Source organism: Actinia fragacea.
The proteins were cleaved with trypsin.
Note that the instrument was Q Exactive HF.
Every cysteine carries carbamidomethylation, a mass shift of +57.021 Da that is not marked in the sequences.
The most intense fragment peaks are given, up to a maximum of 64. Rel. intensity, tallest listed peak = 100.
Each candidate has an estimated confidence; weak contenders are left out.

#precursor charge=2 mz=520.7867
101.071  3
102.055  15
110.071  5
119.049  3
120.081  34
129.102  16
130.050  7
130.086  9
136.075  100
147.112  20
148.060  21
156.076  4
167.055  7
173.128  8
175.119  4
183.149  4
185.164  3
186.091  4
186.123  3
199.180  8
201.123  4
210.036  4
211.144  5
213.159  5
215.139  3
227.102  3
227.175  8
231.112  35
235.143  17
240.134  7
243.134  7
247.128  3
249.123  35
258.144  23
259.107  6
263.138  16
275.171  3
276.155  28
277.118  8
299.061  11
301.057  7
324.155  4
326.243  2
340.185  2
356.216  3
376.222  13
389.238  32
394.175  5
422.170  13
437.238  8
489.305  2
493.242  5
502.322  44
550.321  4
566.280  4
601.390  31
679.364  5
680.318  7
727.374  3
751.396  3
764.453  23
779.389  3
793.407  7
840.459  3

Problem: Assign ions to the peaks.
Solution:
147.112	y1 +K
276.155	y2 +E
389.238	y3 +I
502.322	y4 +I
601.390	y5 +V
764.453	y6 +Y
277.118	b2 +EF
129.102	y1-18
130.086	y1-17
258.144	y2-18
259.107	b2-18
422.170	b3-18
102.055	a1
249.123	a2
185.164	int(VI-28)
199.180	int(II-28)
213.159	int(VI)
215.139	int(IE-28)
227.175	int(II)
235.143	int(YV-28)
243.134	int(IE)
263.138	int(YV)
326.243	int(VII)
356.216	int(IIE)
376.222	int(YVI)
489.305	int(YVII)
120.081	imm. F
136.075	imm. Y

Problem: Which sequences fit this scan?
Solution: EFYVIIEK (prob. 0.99)

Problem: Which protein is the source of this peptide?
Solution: ZP domain-containing protein-like isoform X1 (LOC116301747, A0A6P8IIX6, Actinia tenebrosa), residues 515 to 522.

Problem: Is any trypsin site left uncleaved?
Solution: Missed cleavages: none.

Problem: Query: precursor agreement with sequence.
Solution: Calculated m/z: 520.7868; error: -0.1 ppm.